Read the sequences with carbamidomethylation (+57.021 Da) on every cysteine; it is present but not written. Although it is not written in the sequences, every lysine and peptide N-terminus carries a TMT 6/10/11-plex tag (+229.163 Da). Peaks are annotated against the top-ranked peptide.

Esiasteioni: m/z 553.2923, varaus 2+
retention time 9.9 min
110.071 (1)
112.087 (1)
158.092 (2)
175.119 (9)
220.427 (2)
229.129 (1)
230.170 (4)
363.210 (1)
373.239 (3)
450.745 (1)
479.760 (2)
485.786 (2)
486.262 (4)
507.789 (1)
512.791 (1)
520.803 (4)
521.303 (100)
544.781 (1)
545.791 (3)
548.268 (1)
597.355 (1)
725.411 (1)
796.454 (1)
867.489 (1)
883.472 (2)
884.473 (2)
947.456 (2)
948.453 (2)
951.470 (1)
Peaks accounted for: y1+ +R (175.12); y1-NH3+ (158.09); y2-NH3+ (229.13); parent-NH3++ (544.78); imm. H (110.07); imm. R-NH3 (112.09); whole tag (230.17)
Likeliest peptide: YLGHCAR
Match probability: 60%
Lower-ranked matches: none in contention

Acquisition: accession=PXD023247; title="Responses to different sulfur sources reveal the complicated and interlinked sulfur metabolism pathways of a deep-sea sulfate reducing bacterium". Source species: Oceanidesulfovibrio marinus. Conditions of this sample: run type: fraction series; strain: CS1; material: cells. Protease: trypsin. Spectra were acquired by HCD fragmentation; the instrument was Q Exactive Plus.